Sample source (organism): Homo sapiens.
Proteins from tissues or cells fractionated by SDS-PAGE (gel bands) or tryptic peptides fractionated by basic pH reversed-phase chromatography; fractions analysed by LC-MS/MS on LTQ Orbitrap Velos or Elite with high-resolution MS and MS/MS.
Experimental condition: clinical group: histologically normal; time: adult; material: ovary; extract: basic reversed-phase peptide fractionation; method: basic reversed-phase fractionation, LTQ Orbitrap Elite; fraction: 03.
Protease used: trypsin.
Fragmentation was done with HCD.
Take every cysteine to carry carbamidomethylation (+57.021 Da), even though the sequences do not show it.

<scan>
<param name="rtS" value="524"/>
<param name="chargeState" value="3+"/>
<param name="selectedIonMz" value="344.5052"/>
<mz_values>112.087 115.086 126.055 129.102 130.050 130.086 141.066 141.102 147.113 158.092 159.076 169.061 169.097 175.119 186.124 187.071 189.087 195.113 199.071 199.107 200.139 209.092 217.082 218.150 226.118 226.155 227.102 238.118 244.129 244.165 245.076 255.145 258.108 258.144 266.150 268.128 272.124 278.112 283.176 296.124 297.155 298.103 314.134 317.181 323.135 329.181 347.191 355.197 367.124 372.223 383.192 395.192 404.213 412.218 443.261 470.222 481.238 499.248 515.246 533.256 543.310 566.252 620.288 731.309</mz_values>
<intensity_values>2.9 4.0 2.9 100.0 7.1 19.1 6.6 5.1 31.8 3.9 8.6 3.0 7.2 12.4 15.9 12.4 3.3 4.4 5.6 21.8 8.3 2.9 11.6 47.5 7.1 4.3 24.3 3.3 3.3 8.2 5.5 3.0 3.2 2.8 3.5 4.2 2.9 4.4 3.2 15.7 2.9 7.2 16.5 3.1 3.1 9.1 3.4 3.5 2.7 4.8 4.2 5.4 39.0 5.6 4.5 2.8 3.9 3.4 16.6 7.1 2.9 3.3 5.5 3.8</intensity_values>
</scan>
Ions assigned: 147.113 is y1 +K, 218.150 is y2 +A, 347.191 is y3 +E, 404.213 is y4 +G, 533.256 is y5 +E, 620.288 is y6 +S, 186.124 is b2 +GK, 283.176 is b3 +P, 412.218 is b4 +E, 499.248 is b5 +S, 129.102 is y1-H2O, 130.086 is y1-NH3, 200.139 is y2-H2O, 329.181 is y3-H2O, 515.246 is y5-H2O, 169.097 is b2-NH3, 266.150 is b3-NH3, 395.192 is b4-NH3, 481.238 is b5-H2O, 258.108 is int GEA, 296.124 is int PES-H2O, 314.134 is int PES, 355.197 is int KPE
ID: GKPESEGEAK (near certain)
Modified residues: none | Elemental formula: C42H70N12O18 | Monoisotopic mass: 1030.4931 Da | Precursor mass error: +0.6 ppm | Source protein: Transcription elongation factor A protein-like 4 (TCEAL4, Q96EI5) | Protein's organism: Homo sapiens | Neutral mass: 1030.494 Da